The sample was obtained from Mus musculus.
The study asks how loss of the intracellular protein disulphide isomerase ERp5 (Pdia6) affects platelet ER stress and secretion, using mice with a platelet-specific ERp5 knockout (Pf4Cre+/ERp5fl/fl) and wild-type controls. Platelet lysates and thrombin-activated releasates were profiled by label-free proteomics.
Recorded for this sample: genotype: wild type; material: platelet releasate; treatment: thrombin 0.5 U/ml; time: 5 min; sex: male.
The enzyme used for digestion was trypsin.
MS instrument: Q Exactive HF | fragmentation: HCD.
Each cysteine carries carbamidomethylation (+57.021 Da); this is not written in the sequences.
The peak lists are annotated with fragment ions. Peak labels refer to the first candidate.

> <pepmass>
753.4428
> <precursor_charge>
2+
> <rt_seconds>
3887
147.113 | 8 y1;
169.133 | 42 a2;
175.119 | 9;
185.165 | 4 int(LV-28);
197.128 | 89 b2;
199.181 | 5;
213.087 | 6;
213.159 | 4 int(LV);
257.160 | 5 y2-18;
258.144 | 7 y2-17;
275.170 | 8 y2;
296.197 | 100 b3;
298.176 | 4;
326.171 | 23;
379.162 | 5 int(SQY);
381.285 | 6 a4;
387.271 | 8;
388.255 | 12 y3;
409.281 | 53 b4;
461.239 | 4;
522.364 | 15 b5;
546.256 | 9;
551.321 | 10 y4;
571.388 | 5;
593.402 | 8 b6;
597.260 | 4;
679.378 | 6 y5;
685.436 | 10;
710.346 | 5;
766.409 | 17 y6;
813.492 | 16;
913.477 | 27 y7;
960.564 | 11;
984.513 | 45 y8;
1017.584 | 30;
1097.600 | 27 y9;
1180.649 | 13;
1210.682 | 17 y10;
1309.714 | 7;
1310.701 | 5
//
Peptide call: [+26.0157]-GLVLIAFSQYLQK
Confidence: 90%
Close rivals: none
Modifications: an acetaldehyde adduct on the N-terminus
Matched intensity: 75%
Bonds covered: 11 of 12
Source protein: Albumin (Alb, P07724)
Residues: 45-57
Observed mass: 1504.871 Da